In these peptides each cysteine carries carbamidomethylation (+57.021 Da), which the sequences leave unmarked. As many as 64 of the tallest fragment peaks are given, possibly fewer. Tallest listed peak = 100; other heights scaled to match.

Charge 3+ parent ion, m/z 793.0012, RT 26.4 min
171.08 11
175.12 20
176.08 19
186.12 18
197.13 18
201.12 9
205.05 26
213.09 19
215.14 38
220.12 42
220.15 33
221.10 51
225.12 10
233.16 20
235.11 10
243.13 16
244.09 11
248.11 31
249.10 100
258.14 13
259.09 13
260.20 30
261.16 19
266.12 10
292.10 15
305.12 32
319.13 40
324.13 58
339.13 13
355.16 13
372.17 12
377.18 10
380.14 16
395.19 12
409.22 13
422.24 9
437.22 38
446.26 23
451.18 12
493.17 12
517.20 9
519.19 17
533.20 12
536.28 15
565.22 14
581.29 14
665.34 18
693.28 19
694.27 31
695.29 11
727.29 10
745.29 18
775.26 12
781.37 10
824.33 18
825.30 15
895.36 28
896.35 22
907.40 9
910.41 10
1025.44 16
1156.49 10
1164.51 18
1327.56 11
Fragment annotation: 260.20: y2, 446.26: y4, 907.40: y7, 1164.51: y10, 1327.56: y11, 266.12: b2, 248.11: b2-H2O, 249.10: b2-NH3, 380.14: b3-NH3, 451.18: b4-NH3, 565.22: b5-NH3, 693.28: b6-H2O, 694.27: b6-NH3, 824.33: b7-H2O, 825.30: b7-NH3, 895.36: b8-H2O, 896.35: b8-NH3, 517.20: b9-NH3 2+, 727.29: b13-NH3 2+
Rank 1: QHMANEMAHYAADCWDGELK
Confidence in the match: fairly confident
Elemental formula: C100H145N29O33S3
Share of listed intensity explained: 33%
Cleavages seen: 6 of 19
Protein match: Glycine--tRNA ligase 1, mitochondrial (GRS1, P38088)
Species: Saccharomyces cerevisiae
Precursor neutral mass: 2375.982 Da
Order not fixed by the main ion series: Q1-H2, M3-H9, A11-D13, C14-D16, G17-E18, L19-K20

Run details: The sample originates from Saccharomyces cerevisiae. Conditions of this sample: strain: BY4741; material: anti-HA immunoprecipitate of cell lysate; genotype: rub1 deletion expressing HA-tagged P. falciparum NEDD8; treatment: anti-HA immunoprecipitation; medium: YPD; extract: in-gel tryptic digest. Proteins were cut into peptides with trypsin. Instrument: Q Exactive HF (fragmentation by HCD).